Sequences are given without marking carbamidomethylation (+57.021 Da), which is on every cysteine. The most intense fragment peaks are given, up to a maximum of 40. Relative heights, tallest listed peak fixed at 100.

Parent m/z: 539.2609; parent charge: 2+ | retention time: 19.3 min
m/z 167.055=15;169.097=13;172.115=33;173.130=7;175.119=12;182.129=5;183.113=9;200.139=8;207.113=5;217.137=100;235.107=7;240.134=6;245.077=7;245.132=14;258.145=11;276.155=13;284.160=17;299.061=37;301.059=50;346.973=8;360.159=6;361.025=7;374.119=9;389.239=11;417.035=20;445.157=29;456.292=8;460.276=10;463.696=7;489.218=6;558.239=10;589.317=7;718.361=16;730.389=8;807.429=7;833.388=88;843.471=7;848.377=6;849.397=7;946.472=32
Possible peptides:
  MLDEEAIEK 0.99
Formula: C45H76N10O18S; Theoretical neutral mass: 1076.5060 Da; Precursor error: +1.2 ppm; Explained intensity: 52%; Source protein: DNA-directed RNA polymerase II subunit 4 (LOC104230419, A0A1U7WNK8); Position in protein: 118-126; Precursor neutral mass: 1076.507 Da; Order not shown by the fragments: E8-K9
Assignments: 217.137 a2 | 245.077 internal-DE | 245.132 b2 | 258.145 y2-H2O | 276.155 y2 | 360.159 b3 | 374.119 internal-DEE | 389.239 y3 | 445.157 internal-DEEA | 460.276 y4 | 589.317 y5 | 718.361 y6 | 833.388 y7 | 946.472 y8

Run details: The analysed material came from Nicotiana benthamiana. Conditions of this sample: material: leaf. The digesting enzyme was trypsin. Mass spectrometer: Q Exactive. Fragmentation method: HCD.